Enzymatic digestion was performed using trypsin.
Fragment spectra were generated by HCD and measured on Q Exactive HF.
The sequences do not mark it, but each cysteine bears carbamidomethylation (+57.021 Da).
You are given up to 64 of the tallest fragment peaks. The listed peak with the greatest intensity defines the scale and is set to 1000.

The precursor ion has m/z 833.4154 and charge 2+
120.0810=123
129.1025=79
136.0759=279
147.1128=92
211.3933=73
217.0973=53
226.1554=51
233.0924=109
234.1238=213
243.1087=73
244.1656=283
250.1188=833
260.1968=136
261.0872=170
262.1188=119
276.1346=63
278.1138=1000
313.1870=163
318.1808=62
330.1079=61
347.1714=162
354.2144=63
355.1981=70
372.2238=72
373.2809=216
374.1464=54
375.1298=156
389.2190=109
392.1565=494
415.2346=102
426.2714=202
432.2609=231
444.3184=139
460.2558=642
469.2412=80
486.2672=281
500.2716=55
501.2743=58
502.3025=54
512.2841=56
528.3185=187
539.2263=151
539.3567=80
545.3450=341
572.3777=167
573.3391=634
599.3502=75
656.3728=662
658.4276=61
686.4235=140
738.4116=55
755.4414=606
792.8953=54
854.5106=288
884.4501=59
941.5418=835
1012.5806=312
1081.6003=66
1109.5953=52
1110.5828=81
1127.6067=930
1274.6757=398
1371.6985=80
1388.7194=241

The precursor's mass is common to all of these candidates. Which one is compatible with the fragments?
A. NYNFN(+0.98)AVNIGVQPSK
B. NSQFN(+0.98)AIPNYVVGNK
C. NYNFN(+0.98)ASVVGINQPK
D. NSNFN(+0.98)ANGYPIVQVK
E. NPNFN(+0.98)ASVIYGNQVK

The peptide is NYNFN(+0.98)ASVVGINQPK (C).

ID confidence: 0.99
Explained peaks: 120.0810 imm(F); 129.1025 y1-H2O; 136.0759 imm(Y); 147.1128 y1; 226.1554 y2-H2O; 234.1238 int NF-CO; 243.1087 int NQ; 244.1656 y2; 250.1188 a2; 261.0872 b2-NH3; 262.1188 int NF; 278.1138 b2; 354.2144 y3-H2O; 355.1981 y3-NH3; 372.2238 y3; 374.1464 b3-H2O; 375.1298 b3-NH3; 392.1565 b3; 469.2412 y4-NH3; 486.2672 y4; 539.2263 b4; 599.3502 y5; 656.3728 y6; 738.4116 y7-NH3; 755.4414 y7; 854.5106 y8; 941.5418 y9; 1012.5806 y10; 1109.5953 y11-H2O; 1110.5828 y11-NH3; 1127.6067 y11; 1274.6757 y12; 1371.6985 y13-NH3; 1388.7194 y13